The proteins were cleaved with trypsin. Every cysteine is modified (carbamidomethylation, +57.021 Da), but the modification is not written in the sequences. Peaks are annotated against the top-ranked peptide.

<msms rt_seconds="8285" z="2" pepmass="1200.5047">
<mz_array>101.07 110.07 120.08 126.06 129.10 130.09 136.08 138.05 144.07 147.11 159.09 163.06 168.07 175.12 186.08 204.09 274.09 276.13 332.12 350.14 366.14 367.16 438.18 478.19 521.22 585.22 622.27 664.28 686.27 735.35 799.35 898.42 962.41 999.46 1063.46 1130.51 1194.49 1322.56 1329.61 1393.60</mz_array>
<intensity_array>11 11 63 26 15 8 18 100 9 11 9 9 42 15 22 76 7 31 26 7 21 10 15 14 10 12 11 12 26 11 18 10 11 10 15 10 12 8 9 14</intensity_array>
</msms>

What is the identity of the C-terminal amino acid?
Lysine, K.

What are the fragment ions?
101.07: imm(Q), 120.08: imm(F), 129.10: y1-H2O, 130.09: y1-NH3, 136.08: imm(Y), 147.11: y1, 159.09: imm(W), 332.12: b3-H2O, 350.14: b3, 438.18: y3, 478.19: b4, 521.22: y4-CH4SO, 585.22: y4, 622.27: y5-CH4SO, 664.28: b5, 686.27: y5, 735.35: y6-CH4SO, 799.35: y6, 898.42: y7-CH4SO, 962.41: y7, 999.46: y8-CH4SO, 1063.46: y8, 1130.51: y9-CH4SO, 1194.49: y9, 1322.56: y10, 1393.60: y11

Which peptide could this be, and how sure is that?
DSFQWDDLAQMTYLTM[+15.9949]CMK, very likely, 95%

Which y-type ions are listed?
y1, y3, y4, y5, y6, y7, y8, y9, y10 and y11.